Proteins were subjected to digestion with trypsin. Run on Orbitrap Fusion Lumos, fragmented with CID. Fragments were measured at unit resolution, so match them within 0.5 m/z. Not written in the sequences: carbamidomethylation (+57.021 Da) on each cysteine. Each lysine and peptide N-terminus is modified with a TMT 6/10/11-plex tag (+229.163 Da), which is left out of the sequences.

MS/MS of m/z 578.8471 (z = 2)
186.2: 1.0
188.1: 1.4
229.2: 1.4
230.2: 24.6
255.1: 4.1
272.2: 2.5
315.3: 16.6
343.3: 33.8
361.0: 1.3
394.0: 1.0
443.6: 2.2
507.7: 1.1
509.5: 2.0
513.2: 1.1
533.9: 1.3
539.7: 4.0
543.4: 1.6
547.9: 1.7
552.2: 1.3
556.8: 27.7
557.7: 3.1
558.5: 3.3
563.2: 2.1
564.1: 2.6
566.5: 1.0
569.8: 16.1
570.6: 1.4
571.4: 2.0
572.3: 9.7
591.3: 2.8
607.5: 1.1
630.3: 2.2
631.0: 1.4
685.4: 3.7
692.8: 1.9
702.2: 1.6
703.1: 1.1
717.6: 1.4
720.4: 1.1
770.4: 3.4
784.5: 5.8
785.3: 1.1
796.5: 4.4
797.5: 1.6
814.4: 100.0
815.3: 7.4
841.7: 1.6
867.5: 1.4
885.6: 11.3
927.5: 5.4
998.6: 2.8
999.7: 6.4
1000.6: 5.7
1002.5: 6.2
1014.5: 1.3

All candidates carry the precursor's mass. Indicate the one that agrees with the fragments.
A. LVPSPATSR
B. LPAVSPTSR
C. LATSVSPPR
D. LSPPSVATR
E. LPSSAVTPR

E, that is, LPSSAVTPR.

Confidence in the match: 0.99
Peak labels: y2-NH3 255.1 | y2 272.2 | a1 315.3 | b1 343.3 | b3-H2O 509.5 | p-H2O++ 569.8 | y6 630.3 | b5 685.4 | b6 784.5 | y8-H2O 796.5 | y8 814.4 | y8 M+1 815.3 | b7 885.6